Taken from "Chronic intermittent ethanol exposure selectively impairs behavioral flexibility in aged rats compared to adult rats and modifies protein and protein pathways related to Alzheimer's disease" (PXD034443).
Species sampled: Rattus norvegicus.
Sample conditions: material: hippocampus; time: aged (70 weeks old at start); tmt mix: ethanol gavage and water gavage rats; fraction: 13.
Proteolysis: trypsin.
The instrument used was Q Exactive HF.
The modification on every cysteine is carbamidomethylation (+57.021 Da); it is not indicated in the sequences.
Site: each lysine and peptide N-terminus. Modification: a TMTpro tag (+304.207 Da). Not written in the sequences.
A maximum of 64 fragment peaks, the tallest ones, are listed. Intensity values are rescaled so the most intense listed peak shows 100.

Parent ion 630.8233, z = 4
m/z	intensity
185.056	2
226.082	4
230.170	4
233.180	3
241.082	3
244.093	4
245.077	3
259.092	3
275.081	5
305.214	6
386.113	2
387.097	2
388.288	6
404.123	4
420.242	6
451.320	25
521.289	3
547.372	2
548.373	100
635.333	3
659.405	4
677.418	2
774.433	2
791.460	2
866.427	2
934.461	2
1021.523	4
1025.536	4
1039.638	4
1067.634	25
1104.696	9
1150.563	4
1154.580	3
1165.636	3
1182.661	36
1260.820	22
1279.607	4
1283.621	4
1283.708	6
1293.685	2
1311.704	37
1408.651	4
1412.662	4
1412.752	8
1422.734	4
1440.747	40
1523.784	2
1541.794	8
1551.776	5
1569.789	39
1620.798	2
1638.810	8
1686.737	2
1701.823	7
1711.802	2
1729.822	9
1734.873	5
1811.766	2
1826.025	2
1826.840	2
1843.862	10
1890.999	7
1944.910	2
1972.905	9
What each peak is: y1 +K 451.320, y2 +P 548.373, y3 +E 677.418, y4 +N 791.460, b1 +D 420.242, b2 +T 521.289, b3 +N 635.333, b4 +K 1067.634, b5 +D 1182.661, b6 +E 1311.704, b7 +E 1440.747, b8 +E 1569.789, b9 +C 1729.822, b10 +N 1843.862, b11 +E 1972.905, y3-H2O 659.405, y4-NH3 774.433, y5-NH3 934.461, b5-NH3 1165.636, b6-H2O 1293.685, b7-H2O 1422.734, b8-H2O 1551.776, b9-H2O 1711.802, b10-NH3 1826.840, a4 1039.638, a6 1283.708, a7 1412.752, a8 1541.794, a9 1701.823, a11 1944.910, int NE-H2O 226.082, int EE-H2O 241.082, int NE 244.093, int DE 245.077, int EE 259.092, int CN 275.081, int ECN-H2O 386.113, int ECN 404.123, intact tag 305.214
Ranking:
- DTNKDEEECNEPK (99%)
Elemental formula: C86[13C]21H173N21[15N]6O39S
Theoretical neutral mass: 2519.2631 Da
Share of listed intensity explained: 80%
Cleavages seen: 12 of 12
Organism: Rattus norvegicus
Neutral mass: 2519.264 Da